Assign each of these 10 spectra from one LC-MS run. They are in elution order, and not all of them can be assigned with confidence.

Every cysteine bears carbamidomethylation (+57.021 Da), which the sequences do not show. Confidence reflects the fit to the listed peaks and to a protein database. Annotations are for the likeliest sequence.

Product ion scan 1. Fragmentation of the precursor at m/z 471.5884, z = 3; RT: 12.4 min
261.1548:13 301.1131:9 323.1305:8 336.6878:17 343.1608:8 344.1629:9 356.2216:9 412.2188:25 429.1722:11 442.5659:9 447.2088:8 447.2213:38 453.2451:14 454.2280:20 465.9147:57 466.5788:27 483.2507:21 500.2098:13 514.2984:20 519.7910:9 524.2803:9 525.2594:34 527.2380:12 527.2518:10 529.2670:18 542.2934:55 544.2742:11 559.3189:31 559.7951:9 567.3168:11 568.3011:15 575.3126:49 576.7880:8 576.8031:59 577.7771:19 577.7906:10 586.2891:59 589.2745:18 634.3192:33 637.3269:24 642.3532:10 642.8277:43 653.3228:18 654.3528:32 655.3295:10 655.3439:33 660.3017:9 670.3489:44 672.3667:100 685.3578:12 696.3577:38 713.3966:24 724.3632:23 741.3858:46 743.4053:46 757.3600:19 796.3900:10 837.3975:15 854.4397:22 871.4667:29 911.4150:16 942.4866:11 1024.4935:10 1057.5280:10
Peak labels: y2 = 261.1548; internal NDA = 301.1131; y6++ = 336.6878; internal LND = 343.1608; internal PKAD = 412.2188; internal NDAQ = 429.1722; y4 = 447.2213; b4-H2O = 453.2451; b4-NH3 = 454.2280; precursor-NH3+++ = 465.9147; a5 = 514.2984; b5-H2O = 524.2803; b5-NH3 = 525.2594; y10++ = 529.2670; b5 = 542.2934; y5 = 575.3126; b11++ = 576.8031; y11-NH3++ = 577.7771; y11++ = 586.2891; y12-NH3++ = 634.3192; a6 = 642.3532; y12++ = 642.8277; b6-NH3 = 653.3228; y6-H2O = 654.3528; y6-NH3 = 655.3439; b6 = 670.3489; y6 = 672.3667; a7 = 713.3966; b7-NH3 = 724.3632; b7 = 741.3858; y7 = 743.4053; y8-NH3 = 854.4397; y8 = 871.4667; y9 = 942.4866; y10 = 1057.5280
Sequence: KLNDAQAPKADNK
Confidence: almost certain
Elemental formula: C59H101N19O21; Theoretical neutral mass: 1411.7419 Da; Error: +1.0 ppm; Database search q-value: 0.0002

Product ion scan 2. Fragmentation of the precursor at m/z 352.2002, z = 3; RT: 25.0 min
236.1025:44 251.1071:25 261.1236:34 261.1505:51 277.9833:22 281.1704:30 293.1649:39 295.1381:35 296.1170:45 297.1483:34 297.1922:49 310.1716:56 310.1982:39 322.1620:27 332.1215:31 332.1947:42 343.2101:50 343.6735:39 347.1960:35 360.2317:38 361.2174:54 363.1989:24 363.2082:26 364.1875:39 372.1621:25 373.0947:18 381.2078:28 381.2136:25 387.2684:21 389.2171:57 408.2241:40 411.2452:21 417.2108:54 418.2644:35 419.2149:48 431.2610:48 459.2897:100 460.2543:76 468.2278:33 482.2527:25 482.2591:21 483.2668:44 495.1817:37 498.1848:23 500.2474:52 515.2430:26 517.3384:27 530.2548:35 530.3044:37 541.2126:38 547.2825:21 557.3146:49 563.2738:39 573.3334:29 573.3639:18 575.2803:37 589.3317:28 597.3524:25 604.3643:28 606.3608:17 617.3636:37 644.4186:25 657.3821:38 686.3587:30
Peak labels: y2 = 310.1716; b3 = 363.1989; y3-NH3 = 364.1875; y3 = 381.2136; b4 = 460.2543; y4 = 482.2591; y8-H2O++ = 483.2668; b5 = 573.3334
Sequence: AKYPITAYK
Confidence: highly likely
Elemental formula: C51H79N11O13; Theoretical neutral mass: 1053.5859 Da; Error: -6.7 ppm; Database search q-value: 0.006

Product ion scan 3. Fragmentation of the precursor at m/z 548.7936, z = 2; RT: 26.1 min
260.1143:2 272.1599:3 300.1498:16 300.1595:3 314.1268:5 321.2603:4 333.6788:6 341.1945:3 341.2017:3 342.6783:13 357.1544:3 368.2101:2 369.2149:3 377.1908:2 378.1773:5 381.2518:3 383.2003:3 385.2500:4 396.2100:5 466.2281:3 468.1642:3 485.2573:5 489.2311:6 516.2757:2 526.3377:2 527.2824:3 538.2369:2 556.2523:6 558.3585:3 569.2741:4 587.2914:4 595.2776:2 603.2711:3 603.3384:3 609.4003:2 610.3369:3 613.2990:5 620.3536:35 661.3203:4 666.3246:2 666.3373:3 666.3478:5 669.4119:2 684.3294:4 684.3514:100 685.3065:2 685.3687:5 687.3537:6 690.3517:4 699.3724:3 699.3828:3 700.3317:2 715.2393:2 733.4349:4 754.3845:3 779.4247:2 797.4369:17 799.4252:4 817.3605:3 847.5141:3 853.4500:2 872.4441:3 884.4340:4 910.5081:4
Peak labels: a3 = 272.1599; b3 = 300.1595; y3 = 341.1945; y6++ = 342.6783; y5 = 587.2914; y6-CH4SO = 620.3536; y6 = 684.3514; y7-CH4SO = 733.4349; y7 = 797.4369; y8 = 910.5081
Sequence: GEIIPVM[Oxidation]GHK
Confidence: about even
Lower-ranked matches: GELIPVM[Oxidation]GHK (about even)

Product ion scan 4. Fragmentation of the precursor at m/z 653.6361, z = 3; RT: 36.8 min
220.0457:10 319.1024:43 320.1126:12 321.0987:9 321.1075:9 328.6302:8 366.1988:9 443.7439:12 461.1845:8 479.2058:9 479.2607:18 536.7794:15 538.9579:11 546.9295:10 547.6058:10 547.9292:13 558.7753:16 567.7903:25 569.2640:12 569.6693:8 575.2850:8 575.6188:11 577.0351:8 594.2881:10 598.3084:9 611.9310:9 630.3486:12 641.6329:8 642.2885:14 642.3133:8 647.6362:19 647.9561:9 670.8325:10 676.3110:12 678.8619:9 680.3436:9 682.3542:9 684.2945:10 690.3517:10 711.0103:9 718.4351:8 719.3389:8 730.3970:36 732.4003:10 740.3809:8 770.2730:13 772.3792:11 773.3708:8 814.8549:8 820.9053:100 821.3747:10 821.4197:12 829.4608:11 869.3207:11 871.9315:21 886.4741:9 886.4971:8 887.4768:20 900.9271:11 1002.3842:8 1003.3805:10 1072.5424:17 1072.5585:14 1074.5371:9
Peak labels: b3 = 319.1024; y8++ = 443.7439; y9++ = 479.2607; y10++ = 536.7794; y16+++ = 547.6058; precursor-H2O+++ = 647.6362; precursor-NH3+++ = 647.9561; y13-NH3++ = 670.8325; y6 = 730.3970; b8-H2O = 770.2730; y15++ = 772.3792; y16++ = 820.9053; y7 = 829.4608; y8 = 886.4741; b10 = 1002.3842; y10 = 1072.5424
Sequence: CGTPADEGVDAGVTHLTMK
Confidence: highly likely
Elemental formula: C80H131N23O30S2; Theoretical neutral mass: 1957.8874 Da; Error: -0.5 ppm; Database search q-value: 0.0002

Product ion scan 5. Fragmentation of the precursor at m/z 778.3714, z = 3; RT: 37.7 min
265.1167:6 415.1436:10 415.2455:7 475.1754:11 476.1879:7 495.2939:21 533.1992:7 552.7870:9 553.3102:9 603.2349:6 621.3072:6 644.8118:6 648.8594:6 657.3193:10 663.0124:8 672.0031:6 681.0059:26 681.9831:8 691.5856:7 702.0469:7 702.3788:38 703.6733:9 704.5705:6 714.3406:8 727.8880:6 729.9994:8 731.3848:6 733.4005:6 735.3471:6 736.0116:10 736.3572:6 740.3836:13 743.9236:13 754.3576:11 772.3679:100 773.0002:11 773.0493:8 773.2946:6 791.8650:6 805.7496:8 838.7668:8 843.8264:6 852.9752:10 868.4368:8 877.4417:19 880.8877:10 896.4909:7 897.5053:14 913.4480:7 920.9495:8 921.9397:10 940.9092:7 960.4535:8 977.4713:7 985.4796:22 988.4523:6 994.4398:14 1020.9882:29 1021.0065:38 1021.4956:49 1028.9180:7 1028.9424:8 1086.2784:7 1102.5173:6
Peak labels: a2 = 265.1167; b4-H2O = 475.1754; y8++ = 495.2939; y16+++ = 657.3193; y12++ = 731.3848; y18+++ = 735.3471; precursor-H2O+++ = 772.3679; y14-H2O++ = 868.4368; y14++ = 877.4417; y15++ = 920.9495; y16++ = 985.4796; y17++ = 1020.9882; y17++ M+1 = 1021.4956; b17-NH3++ = 1028.9424; y18++ = 1102.5173
Sequence: EYAESYENKDDIPRFESIK
Confidence: highly likely
Elemental formula: C103H153N25O37; Theoretical neutral mass: 2332.0859 Da; Error: +2.8 ppm; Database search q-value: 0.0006

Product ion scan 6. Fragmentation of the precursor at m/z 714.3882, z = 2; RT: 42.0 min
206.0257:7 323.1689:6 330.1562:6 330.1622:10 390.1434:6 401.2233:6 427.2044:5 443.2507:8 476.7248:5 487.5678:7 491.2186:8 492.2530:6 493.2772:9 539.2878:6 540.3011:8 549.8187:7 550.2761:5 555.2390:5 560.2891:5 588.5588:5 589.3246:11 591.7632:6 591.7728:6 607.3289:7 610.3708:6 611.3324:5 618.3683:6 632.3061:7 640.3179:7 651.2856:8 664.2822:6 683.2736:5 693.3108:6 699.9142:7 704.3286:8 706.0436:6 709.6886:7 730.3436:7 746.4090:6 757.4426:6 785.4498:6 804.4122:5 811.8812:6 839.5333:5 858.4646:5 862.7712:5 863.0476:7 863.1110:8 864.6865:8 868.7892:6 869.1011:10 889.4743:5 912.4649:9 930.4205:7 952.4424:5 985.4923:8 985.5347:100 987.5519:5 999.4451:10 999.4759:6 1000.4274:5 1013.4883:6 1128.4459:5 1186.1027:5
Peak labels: b3 = 330.1622; b4 = 443.2507; y11++ = 493.2772; b5 = 540.3011; y12++ = 549.8187; b6 = 611.3324; y8 = 746.4090; y11 = 985.5347
Sequence: SEIIPAAEGVSIGGK
Confidence: highly likely
Elemental formula: C62H106N16O22; Theoretical neutral mass: 1426.7668 Da; Error: -3.4 ppm; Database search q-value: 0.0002

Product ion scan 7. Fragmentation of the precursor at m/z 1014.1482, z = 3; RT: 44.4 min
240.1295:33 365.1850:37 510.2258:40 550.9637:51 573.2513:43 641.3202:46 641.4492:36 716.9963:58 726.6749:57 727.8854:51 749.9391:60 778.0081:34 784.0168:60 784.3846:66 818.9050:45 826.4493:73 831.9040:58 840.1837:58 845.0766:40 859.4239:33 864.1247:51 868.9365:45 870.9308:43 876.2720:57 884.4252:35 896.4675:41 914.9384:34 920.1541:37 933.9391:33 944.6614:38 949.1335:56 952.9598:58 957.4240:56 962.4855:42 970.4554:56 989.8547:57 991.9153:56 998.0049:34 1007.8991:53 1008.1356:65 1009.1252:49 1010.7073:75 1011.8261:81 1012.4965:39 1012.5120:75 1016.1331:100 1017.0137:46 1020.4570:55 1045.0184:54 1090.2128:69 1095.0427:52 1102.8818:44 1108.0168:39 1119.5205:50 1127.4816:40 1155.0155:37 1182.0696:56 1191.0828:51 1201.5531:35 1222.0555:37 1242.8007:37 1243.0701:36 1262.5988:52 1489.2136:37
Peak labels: b3-H2O = 240.1295; y3 = 365.1850; y8++ = 510.2258; y7 = 859.4239; b20-H2O++ = 952.9598; precursor-H2O+++ = 1008.1356; b13-NH3 = 1262.5988
Sequence: LGSAEVEAAINSHDAVAESAVCPYPHSMK
Confidence: about even

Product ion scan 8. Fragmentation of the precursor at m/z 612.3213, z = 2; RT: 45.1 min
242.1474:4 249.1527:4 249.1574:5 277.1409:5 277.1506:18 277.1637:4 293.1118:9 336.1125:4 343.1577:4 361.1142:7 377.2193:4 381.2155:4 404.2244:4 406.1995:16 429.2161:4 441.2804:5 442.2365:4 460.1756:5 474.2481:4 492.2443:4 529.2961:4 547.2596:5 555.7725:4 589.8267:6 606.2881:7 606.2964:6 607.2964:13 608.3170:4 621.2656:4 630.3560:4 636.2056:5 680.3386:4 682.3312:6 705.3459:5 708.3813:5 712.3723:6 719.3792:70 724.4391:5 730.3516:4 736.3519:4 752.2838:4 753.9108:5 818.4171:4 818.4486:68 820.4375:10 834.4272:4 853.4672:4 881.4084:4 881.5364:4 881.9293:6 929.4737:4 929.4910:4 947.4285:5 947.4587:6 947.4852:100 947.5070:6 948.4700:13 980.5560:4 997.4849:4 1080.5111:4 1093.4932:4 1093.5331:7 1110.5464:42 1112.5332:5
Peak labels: a2 = 249.1574; b2 = 277.1506; internal YE = 293.1118; internal LND = 343.1577; internal NDM = 361.1142; y3 = 377.2193; b3 = 406.1995; y8++ = 474.2481; y4 = 492.2443; y9-NH3++ = 547.2596; y9++ = 555.7725; y5 = 606.2881; y6 = 719.3792; y7 = 818.4486; y8-H2O = 929.4737; y8 = 947.4852; y9-NH3 = 1093.5331; y9 = 1110.5464
Sequence: IYEVLNDMVK
Confidence: almost certain
Elemental formula: C55H90N12O17S; Theoretical neutral mass: 1222.6268 Da; Error: +1.1 ppm; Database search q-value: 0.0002

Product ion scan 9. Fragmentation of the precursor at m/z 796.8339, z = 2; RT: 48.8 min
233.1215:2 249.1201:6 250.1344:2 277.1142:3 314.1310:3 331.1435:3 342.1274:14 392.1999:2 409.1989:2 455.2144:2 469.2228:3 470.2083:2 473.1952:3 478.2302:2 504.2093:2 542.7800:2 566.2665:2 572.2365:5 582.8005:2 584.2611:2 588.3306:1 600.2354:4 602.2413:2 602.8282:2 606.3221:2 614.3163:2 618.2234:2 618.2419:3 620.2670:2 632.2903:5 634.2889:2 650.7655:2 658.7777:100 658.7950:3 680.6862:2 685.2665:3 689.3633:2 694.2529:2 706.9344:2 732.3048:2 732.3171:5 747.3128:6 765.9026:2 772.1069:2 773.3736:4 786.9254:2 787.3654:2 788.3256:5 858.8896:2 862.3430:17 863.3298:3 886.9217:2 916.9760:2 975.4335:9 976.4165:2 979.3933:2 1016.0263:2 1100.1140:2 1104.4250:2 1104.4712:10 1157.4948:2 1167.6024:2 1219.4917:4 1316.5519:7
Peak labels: a2 = 249.1201; b2 = 277.1142; internal PDEI = 455.2144; y3 = 469.2228; b5-H2O = 600.2354; b5 = 618.2419; y4 = 632.2903; y10++ = 658.7777; internal PDEIDD = 685.2665; y11++ = 732.3171; y5 = 747.3128; precursor-NH3++ = 788.3256; y6 = 862.3430; y7 = 975.4335; y8 = 1104.4712; y9 = 1219.4917; y10 = 1316.5519
Sequence: EFPDEIDDYMYR
Confidence: almost certain
Elemental formula: C71H97N15O25S; Theoretical neutral mass: 1591.6501 Da; Error: +2.0 ppm; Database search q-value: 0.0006

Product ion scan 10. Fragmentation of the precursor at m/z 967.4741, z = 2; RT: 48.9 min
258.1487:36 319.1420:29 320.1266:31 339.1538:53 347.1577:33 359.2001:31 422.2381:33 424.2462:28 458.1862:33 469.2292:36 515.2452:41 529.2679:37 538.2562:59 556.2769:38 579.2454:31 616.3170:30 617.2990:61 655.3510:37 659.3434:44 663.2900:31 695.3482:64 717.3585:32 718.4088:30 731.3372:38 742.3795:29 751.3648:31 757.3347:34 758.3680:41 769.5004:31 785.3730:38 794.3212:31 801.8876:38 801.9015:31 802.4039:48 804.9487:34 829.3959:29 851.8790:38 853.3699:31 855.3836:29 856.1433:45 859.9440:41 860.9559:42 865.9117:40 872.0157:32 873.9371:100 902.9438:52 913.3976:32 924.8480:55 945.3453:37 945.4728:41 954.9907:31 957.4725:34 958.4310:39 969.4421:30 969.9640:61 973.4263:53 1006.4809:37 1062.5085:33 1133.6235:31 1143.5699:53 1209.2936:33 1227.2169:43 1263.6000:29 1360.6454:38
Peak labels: y2-NH3 = 258.1487; b4 = 347.1577; y3 = 422.2381; b6-H2O = 556.2769; b8 = 758.3680; y13-H2O++ = 785.3730; b9-H2O = 855.3836; y10 = 1263.6000; y11 = 1360.6454
Sequence: STTGLNPSDDPQIWFQK
Confidence: highly likely
Elemental formula: C86H128N22O29; Theoretical neutral mass: 1932.9218 Da; Error: +6.1 ppm; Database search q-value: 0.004

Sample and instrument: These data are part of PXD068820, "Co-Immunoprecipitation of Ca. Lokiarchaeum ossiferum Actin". Species sampled: Candidatus Lokiarchaeum ossiferum. Recorded for this sample: material: formaldehyde-crosslinked cell lysate; treatment: anti-Lokiactin antibody pull-down; extract: immunoprecipitation, on-bead digest. The digestion used trypsin. MS/MS acquired on timsTOF HT.